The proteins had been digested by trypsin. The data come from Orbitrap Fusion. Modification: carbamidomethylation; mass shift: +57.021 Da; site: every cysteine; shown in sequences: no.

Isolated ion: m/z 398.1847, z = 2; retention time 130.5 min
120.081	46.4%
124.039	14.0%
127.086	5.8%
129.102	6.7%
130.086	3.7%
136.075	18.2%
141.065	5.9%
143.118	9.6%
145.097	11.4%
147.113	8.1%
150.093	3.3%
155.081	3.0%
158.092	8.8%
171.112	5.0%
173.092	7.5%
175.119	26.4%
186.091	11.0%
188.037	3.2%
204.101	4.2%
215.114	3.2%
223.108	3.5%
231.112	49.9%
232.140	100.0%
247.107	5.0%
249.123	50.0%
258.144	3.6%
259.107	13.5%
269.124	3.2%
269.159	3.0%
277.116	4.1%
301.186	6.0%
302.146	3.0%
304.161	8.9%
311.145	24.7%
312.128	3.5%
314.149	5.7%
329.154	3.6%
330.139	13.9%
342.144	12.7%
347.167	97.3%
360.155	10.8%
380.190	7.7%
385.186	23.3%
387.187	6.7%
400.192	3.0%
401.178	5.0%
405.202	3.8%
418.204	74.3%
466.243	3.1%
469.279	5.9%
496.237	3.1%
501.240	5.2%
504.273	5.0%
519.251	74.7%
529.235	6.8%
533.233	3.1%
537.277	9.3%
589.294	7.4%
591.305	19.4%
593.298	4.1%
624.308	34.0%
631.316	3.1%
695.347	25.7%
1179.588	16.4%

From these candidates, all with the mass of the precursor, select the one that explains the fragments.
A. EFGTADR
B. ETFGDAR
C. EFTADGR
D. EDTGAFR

C

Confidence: 0.99
Identified fragments: y1 = 175.119; y2 = 232.140; y3 = 347.167; y4 = 418.204; y5 = 519.251; b2 = 277.116; y1-17 = 158.092; y2-17 = 215.114; y3-18 = 329.154; y3-17 = 330.139; y4-18 = 400.192; y4-17 = 401.178; y5-18 = 501.240; b2-18 = 259.107; b3-18 = 360.155; a2 = 249.123; TA-28 internal = 145.097; TA-18 internal = 155.081; TA internal = 173.092; imm(F) = 120.081